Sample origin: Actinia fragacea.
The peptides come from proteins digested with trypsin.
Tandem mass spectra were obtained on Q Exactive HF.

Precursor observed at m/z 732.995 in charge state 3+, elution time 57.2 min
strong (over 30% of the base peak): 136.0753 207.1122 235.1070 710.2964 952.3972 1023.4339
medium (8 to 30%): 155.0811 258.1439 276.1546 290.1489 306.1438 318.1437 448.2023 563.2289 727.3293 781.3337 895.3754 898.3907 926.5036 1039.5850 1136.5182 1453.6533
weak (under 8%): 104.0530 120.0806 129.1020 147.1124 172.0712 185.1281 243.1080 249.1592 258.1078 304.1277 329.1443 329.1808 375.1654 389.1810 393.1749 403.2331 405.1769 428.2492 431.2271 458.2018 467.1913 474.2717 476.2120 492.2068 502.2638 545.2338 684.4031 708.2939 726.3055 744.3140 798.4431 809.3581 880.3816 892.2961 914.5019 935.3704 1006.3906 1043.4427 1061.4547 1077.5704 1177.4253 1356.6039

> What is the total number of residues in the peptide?
21 residues long.

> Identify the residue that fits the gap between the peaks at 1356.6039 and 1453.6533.
Here the gap is 97.0494, a match for proline (P) with its residue mass of 97.0528.

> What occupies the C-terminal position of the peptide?
The residue is lysine (K).

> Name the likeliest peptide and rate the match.
AYASTSYPGYLAGNAFDGDEK
Assignment confidence: 0.99
Alternative assignments: none

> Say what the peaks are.
immonium F (120.0806) | y1-H2O (129.1020) | immonium Y (136.0753) | y1 (147.1124) | internal-PG (155.0811) | internal-GN (172.0712) | internal-LA (185.1281) | a2 (207.1122) | b2 (235.1070) | internal-AGN (243.1080) | y2-H2O (258.1439) | y2 (276.1546) | b3 (306.1438) | internal-YPG (318.1437) | b4-H2O (375.1654) | b4 (393.1749) | internal-SYPG (405.1769) | internal-PGYL (431.2271) | y4 (448.2023) | b5-H2O (476.2120) | internal-PGYLA (502.2638) | y5 (563.2289) | y6 (710.2964) | b7-H2O (726.3055) | y14^2 (727.3293) | b7 (744.3140) | y7 (781.3337) | b9-H2O (880.3816) | y8 (895.3754) | b9 (898.3907) | y9-NH3 (935.3704) | y9 (952.3972) | y10 (1023.4339) | b10-H2O (1043.4427) | b10 (1061.4547) | y11 (1136.5182) | y13 (1356.6039) | y14 (1453.6533)